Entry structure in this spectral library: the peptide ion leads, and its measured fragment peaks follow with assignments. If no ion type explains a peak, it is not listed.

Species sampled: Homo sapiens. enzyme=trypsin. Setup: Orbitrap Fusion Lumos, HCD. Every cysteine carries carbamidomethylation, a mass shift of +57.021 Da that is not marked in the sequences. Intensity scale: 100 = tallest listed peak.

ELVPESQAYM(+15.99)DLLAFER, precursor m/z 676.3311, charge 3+
175.119:10 [y1] 197.128:11 [int VP] 199.108:9 [int PE-28] 215.139:50 [a2] 216.098:7 [int SQ] 225.123:9 [b2-18] 227.103:18 [int PE] 243.134:81 [b2] 263.069:11 [int M(+15.99)D] 287.135:5 [y2-17]
296.124:6 [int PES-18] 304.161:8 [y2] 314.135:10 [int PES] 324.192:7 [b3-18] 342.202:17 [b3] 426.133:5 [int YM(+15.99)D] 442.194:15 [int PESQ] 451.230:36 [y3] 513.230:23 [int PESQA] 522.267:98 [y4]
635.351:100 [y5] 748.435:26 [y6] 783.386:6 [b7] 811.396:24 [y14-64^2] 834.387:6 [y14-18^2] 834.887:9 [y14-17^2] 836.411:6 [b8-18] 843.395:83 [y14^2] 854.422:18 [b8] 863.461:70 [y7]
892.927:9 [y15^2] 946.498:21 [y8-64] 1010.496:43 [y8] 1017.492:7 [b9] 1109.561:19 [y9-64] 1173.558:36 [y9] 1180.595:13 [y10-64] 1244.594:24 [y10] 1279.549:19 [b11] 1372.657:7 [y11]
1392.622:7 [b12] 1395.686:9 [y12-64] 1459.688:19 [y12]
Est. probability: 0.99